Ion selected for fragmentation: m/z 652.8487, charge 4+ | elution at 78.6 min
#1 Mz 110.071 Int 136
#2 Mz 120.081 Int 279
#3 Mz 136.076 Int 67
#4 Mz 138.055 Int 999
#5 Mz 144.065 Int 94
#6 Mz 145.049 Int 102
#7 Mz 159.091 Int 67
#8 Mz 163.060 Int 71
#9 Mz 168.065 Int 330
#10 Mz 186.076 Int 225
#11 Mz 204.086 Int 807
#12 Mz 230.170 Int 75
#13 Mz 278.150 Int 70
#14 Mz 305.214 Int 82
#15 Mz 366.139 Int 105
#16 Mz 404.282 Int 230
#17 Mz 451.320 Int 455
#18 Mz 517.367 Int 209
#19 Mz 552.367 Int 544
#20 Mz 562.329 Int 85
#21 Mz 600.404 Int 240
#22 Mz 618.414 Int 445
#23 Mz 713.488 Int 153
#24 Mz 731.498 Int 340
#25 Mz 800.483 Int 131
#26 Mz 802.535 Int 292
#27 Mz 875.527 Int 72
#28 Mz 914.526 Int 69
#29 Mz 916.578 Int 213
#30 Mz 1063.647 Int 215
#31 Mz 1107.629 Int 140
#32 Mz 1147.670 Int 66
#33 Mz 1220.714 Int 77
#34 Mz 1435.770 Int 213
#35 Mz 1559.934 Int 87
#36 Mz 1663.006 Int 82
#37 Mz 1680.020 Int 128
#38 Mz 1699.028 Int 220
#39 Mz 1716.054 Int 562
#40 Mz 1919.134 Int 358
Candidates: {"(tmtpro)-VLTLAN(HexNAc2Hex3)FTTK(tmtpro)": 0.90}
Modified residues: a TMTpro tag on the N-terminus, an N-glycan of composition HexNAc2Hex3 on N6 and a TMTpro tag on K10; Chemical formula: C101[13C]14H192N16[15N]4O46; Calculated mass: 2607.3651 Da; Share of listed intensity explained: 81%; Backbone bonds with an ion: 9 of 9; Protein: Thy-1 membrane glycoprotein (Thy1, P01830); Protein positions: 88-97; Species: Rattus norvegicus; Precursor neutral mass: 2607.366 Da; Order not fixed by the main ion series: none
Peaks accounted for: 120.081 [F immonium], 138.055 [ox HexNAc fragment], 144.065 [ox HexNAc fragment], 168.065 [ox HexNAc-2H2O], 186.076 [ox HexNAc-H2O], 204.086 [ox HexNAc], 305.214 [cleaved tag], 366.139 [ox HexHexNAc], 404.282 [b1], 451.320 [y1], 517.367 [b2], 552.367 [y2], 600.404 [b3-H2O], 618.414 [b3], 713.488 [b4-H2O], 731.498 [b4], 800.483 [y4], 802.535 [b5], 914.526 [y5], 916.578 [b6], 1063.647 [b7], 1147.670 [b8-NH3], 1716.054 [Y0], 1919.134 [Y1]

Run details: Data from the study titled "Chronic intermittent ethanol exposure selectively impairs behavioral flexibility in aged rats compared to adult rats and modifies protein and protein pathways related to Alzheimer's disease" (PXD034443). Sample from Rattus norvegicus. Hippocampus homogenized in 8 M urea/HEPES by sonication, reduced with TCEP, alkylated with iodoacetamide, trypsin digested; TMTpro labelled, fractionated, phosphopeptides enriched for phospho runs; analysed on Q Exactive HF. Experimental condition: material: hippocampus; time: young adult (8 weeks old at start); tmt mix: ethanol gavage and water gavage rats; fraction: 20. The proteins were cleaved with trypsin. The instrument used was Q Exactive HF.